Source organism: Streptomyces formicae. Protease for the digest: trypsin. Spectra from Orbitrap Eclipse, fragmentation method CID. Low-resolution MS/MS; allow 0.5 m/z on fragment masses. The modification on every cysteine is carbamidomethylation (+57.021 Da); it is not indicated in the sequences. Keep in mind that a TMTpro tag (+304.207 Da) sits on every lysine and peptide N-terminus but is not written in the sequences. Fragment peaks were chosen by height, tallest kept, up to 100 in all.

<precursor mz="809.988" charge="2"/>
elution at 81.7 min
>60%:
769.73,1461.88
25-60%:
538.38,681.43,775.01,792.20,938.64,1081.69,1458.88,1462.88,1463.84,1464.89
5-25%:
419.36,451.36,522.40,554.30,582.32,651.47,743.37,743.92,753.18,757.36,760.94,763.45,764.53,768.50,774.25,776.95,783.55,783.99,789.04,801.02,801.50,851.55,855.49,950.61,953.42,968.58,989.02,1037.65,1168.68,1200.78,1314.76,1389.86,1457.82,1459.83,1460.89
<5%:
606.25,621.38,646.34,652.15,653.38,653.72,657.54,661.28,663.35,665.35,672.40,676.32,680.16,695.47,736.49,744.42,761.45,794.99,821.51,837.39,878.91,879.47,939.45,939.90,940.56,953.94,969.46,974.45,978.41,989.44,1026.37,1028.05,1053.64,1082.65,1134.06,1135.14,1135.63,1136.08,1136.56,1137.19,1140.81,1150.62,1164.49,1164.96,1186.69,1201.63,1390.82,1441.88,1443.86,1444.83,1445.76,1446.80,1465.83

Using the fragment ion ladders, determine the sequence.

Precursor (2+) at m/z 809.988: neutral mass 1617.961 Da.

y fragments, read from the C-terminus, starting with one water and one proton (19.018):
y1 451.36: +432.34 = K(+304.21)
y2 538.38: +87.02 = S
y3 651.47: +113.09 = L/I
y4 764.53: +113.06 = L/I
y5 851.55: +87.02 = S
y6 938.64: +87.09 = S
y7 1037.65: +99.01 = V
y8 1200.78: +163.13 = Y
Mass difference, last y ion to MH+: 418.19 = N with the terminal +304.21

With a proton (1.007) as the starting point, the b ladder from the N-terminus reads:
b1 419.36: +418.35 = N with the terminal +304.21
b2 582.32: +162.96 = Y
b3 681.43: +99.11 = V
b4 768.50: +87.07 = S
b5 855.49: +86.99 = S
b6 968.58: +113.09 = L/I
b7 1081.69: +113.11 = L/I
b8 1168.68: +86.99 = S
Mass difference, last b ion to MH+ minus H2O: 432.28 = K(+304.21)

The sequence assigned to this spectrum is NYVSSLLSK, and its computed mass is 1617.959 Da. Note that the steps do not separate L from I.

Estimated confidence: very high
Peaks accounted for: y1 (451.36) | y2 (538.38) | y3 (651.47) | y4 (764.53) | y5 (851.55) | y6 (938.64) | y7 (1037.65) | y8 (1200.78) | b1 (419.36) | b2 (582.32) | b3 (681.43) | b4 (768.50) | b5 (855.49) | b6 (968.58) | b7 (1081.69) | b8 (1168.68) | b3-H2O (663.35) | b5-H2O (837.39) | b6-H2O (950.61) | b8-H2O (1150.62) | a2 (554.30) | a3 (653.38) | a7 (1053.64) | p-H2O^2 (801.02) | y6 M+1 (939.45) | b6 M+1 (969.46) | b7 M+1 (1082.65) | y8 M+1 (1201.63)